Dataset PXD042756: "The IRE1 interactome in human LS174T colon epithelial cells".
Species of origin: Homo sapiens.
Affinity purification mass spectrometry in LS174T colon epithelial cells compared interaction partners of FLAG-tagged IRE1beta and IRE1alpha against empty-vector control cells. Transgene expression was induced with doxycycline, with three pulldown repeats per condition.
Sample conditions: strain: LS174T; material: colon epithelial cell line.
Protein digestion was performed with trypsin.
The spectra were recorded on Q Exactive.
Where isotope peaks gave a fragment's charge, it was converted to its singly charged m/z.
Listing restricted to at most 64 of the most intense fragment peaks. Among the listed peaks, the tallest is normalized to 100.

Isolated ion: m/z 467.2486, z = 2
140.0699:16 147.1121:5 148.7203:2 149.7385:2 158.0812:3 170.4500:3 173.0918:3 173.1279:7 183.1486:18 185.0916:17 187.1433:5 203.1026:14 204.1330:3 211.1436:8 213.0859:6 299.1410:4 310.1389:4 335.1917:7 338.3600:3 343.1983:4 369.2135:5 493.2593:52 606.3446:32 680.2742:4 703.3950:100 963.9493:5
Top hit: ETPLSASTK
Posterior probability: 99%
Chemical formula: C39H68N10O16 | Cleavages seen: 5 of 8 | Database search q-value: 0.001 | Peptide ends: one end was not made by the enzyme
Interpreted peaks:
147.1121 → y1
183.1486 → int(PL-CO)
203.1026 → a2
211.1436 → int(PL)
213.0859 → b2-H2O
310.1389 → b3-H2O
335.1917 → y3
343.1983 → y7-H2O^2+
369.2135 → int(PLSA)
493.2593 → y5
606.3446 → y6
703.3950 → y7